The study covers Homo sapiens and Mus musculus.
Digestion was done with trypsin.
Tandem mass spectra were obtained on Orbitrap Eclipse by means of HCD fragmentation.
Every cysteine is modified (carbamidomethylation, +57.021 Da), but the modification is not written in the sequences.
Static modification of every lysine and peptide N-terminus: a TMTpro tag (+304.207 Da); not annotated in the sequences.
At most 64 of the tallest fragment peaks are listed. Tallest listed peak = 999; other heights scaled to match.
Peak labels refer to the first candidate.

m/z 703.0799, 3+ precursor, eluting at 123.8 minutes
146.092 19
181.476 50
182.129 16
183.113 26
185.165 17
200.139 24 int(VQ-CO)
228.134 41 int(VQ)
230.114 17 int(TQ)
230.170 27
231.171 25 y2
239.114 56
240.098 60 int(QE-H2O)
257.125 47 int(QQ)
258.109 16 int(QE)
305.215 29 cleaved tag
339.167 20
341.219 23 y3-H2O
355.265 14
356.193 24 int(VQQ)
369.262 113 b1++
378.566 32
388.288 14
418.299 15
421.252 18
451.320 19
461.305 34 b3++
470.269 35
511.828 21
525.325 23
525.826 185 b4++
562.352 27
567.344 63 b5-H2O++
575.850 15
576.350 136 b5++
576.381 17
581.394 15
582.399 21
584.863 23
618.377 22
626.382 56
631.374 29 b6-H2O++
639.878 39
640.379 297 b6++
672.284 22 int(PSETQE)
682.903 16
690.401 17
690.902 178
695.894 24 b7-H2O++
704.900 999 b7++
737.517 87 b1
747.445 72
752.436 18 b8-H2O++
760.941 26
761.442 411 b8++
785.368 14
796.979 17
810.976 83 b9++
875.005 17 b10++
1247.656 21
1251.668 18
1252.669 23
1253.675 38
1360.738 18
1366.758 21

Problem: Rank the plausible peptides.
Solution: KPSETQELVQQVL
Conf.: 99%

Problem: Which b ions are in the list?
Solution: b1, b3, b4, b5, b6, b7, b8, b9 and b10.

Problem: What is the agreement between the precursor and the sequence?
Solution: Expected m/z 703.0800; deviation -0.1 ppm.

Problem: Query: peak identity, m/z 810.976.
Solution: The identity of the m/z 810.976 peak is b9++: the first 9 residues (KPSETQELV), charge 2+.